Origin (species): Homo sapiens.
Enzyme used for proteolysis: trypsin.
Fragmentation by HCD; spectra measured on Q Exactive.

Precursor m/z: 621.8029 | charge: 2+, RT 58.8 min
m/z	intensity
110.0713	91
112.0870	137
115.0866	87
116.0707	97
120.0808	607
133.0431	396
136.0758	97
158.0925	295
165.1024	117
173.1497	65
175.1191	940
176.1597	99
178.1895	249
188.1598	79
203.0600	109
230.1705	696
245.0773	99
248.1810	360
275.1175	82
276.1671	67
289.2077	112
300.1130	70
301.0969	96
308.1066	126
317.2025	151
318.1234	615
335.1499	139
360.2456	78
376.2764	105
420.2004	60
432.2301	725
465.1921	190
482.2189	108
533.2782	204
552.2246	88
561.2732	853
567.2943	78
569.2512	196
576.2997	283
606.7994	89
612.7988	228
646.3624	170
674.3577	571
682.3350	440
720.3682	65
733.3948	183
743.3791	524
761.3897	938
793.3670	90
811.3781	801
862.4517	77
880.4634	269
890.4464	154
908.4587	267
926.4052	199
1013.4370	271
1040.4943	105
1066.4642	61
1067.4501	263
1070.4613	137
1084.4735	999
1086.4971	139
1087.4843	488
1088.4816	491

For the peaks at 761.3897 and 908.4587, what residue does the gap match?
A residue mass of 147.0684, that of phenylalanine (F), matches the observed gap of 147.0690.

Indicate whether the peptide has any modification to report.
Yes, the peptide bears a TMT 6/10/11-plex tag on the N-terminus and carbamidomethylation on C7.

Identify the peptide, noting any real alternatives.
[+229.1629]-SDELSFC[+57.0215]R
Assignment confidence: high, 99%

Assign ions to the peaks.
112.0870 = imm R-NH3; 120.0808 = imm F; 133.0431 = imm C(cam); 158.0925 = y1-NH3; 175.1191 = y1; 230.1705 = whole tag; 245.0773 = int(DE); 289.2077 = a1; 308.1066 = int(FC[+57.0215]); 317.2025 = b1; 318.1234 = y2-NH3; 335.1499 = y2; 432.2301 = b2; 465.1921 = y3-NH3; 482.2189 = y3; 533.2782 = a3; 552.2246 = y4-NH3; 561.2732 = b3; 569.2512 = y4; 612.7988 = p-H2O++; 646.3624 = a4; 674.3577 = b4; 682.3350 = y5; 733.3948 = a5; 743.3791 = b5-H2O; 761.3897 = b5; 793.3670 = y6-H2O; 811.3781 = y6; 880.4634 = a6; 890.4464 = b6-H2O; 908.4587 = b6; 926.4052 = y7

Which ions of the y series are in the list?
y1, y2, y3, y4, y5, y6 and y7.

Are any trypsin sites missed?
Count: 0.

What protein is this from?
1-phosphatidylinositol 4,5-bisphosphate phosphodiesterase gamma-2 (PLCG2, P16885), residues 785 to 792.

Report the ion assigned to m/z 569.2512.
m/z 569.2512 = y4; the last 4 residues (SFCR), charge 1+.